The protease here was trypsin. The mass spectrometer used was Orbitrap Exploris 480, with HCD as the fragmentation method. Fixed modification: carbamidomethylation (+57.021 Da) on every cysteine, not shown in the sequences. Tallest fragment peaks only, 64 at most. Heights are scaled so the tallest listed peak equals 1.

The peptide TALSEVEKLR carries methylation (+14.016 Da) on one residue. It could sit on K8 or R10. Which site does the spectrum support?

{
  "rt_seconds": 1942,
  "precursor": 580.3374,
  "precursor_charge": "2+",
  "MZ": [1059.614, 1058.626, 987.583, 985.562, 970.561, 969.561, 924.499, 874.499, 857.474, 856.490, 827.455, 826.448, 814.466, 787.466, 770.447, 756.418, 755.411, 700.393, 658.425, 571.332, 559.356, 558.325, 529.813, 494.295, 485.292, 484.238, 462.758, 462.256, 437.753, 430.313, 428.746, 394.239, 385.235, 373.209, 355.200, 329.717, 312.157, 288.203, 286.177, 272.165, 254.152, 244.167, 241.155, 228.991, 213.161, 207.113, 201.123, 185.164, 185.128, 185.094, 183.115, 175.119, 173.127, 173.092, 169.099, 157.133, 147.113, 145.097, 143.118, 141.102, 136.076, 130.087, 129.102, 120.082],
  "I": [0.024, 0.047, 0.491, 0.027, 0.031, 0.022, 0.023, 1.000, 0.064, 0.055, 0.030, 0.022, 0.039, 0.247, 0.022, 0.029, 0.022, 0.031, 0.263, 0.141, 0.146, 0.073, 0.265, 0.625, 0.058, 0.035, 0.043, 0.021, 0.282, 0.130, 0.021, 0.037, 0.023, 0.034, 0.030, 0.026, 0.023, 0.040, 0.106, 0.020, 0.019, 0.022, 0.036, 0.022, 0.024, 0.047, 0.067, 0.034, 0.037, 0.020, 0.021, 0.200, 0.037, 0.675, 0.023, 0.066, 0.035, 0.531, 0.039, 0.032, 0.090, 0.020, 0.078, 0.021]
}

K8 accounts for y1 at 175.119, y2 at 288.203 and b9 at 985.562, which R10 cannot do. The modification is placed on K8, which gives TALSEVEK[Methyl]LR.

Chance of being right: 90%
Fragment matches: {"175.12": "y1", "288.20": "y2", "430.31": "y3", "559.36": "y4", "658.43": "y5", "329.72": "y5^2", "787.47": "y6", "394.24": "y6^2", "874.50": "y7", "437.75": "y7^2", "987.58": "y8", "494.30": "y8^2", "1058.63": "y9", "529.81": "y9^2", "173.09": "b2", "286.18": "b3", "373.21": "b4", "985.56": "b9", "770.45": "y6-NH3", "385.24": "y6-H2O^2", "856.49": "y7-H2O", "857.47": "y7-NH3", "428.75": "y7-H2O^2", "970.56": "y8-NH3", "485.29": "y8-H2O^2", "355.20": "b4-H2O", "484.24": "b5-H2O", "145.10": "a2", "571.33": "precursor-H2O^2", "157.13": "int. AL-CO", "173.13": "int. LS-CO", "183.12": "int. LS-H2O", "185.13": "int. AL", "201.12": "int. LS"}